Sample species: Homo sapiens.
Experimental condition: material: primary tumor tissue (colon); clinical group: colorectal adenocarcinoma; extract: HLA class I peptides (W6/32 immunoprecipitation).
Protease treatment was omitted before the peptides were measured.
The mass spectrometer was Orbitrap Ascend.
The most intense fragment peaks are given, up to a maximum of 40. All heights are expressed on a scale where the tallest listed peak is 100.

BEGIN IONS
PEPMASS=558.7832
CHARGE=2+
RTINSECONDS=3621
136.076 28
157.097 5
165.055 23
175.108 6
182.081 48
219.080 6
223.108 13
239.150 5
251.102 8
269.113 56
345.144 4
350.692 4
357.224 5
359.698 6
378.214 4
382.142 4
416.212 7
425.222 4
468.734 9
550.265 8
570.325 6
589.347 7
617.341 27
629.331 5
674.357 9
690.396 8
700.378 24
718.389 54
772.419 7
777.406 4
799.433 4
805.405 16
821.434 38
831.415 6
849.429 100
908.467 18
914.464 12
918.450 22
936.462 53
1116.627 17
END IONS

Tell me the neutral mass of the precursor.
It comes to 1115.552 Da, via (m/z − 1.00728) × 2.

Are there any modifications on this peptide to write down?
The answer is no.

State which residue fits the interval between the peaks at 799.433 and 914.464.
The gap is 115.031, which matches aspartate (D), residue mass 115.027.

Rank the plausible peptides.
TTDGLGKVYY
Confidence: firm
Competing matches: none close

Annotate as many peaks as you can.
- 182.081: y1 +Y
- 345.144: y2 +Y
- 629.331: y5 +GKV
- 799.433: y7 +GL
- 914.464: y8 +D
- 772.419: b8
- 918.450: b9-NH3
- 175.108: a2
- 550.265: precursor-NH3^2+
- 136.076: imm Y
Probable co-eluting peptide: VRTPYTMSY, 2+, precursor 559.27. Ions: y2 269.113, b3 357.224, b5 617.341, b6 718.389, b7 849.429, b8 936.462